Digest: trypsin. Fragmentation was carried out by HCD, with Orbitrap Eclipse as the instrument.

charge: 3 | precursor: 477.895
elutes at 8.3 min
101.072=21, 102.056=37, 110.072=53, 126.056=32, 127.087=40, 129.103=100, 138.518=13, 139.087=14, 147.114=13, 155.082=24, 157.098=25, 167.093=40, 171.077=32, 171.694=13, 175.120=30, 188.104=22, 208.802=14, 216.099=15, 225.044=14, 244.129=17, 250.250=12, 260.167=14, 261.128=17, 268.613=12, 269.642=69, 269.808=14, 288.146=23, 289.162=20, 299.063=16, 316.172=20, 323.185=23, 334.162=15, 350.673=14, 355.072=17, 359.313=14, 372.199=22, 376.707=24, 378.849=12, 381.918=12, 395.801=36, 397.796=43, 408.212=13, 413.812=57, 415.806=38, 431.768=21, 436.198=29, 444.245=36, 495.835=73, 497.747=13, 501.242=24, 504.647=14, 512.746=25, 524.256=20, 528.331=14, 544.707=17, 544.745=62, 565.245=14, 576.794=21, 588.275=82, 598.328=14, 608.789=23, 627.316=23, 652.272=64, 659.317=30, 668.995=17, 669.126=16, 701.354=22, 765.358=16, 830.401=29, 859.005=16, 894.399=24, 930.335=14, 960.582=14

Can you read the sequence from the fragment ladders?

Precursor neutral mass is 1430.663 Da (m/z 477.895, charge state 3+).

y ions, from the C-terminus, starting at water plus a proton (19.018):
y1 175.120: +156.102 = R
y2 289.162: +114.042 = N
y3 436.198: +147.036 = M(+15.99)
y4 565.245: +129.047 = E
y5 652.272: +87.027 = S
y6 765.358: +113.086 = L/I
y7 894.399: +129.041 = E
Beyond the last y ion, up to the whole peptide (MH+): 537.27 = a gap that this step does not resolve

The steps fix [gap 537.27]ELSEM[+15.9949]NR, where a mass stands for residues that they leave open. Read L as L or I.

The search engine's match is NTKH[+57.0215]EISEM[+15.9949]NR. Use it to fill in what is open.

537.27 = NTKH[+57.0215] (calculated 537.266)
Calculated mass 1430.657 Da; observed 1430.663 Da.

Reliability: 90%
Labelled peaks: y5-CH4SO at 588.275, b4^2 at 269.642, y5 at 652.272, y8^2 at 544.745, imm(H) at 110.072, imm(E) at 102.056, y1 at 175.120, y10^2 at 659.317, y7-CH4SO at 830.401, y3 at 436.198, y8-CH4SO^2 at 512.746, y7 at 894.399, y4-CH4SO at 501.242, y9^2 at 608.789, y10-CH4SO^2 at 627.316, a2 at 188.104, y3-CH4SO at 372.199, y9-CH4SO^2 at 576.794, y2 at 289.162, b4-NH3^2 at 261.128, y6 at 765.358, b5^2 at 334.162, b2 at 216.099, y4 at 565.245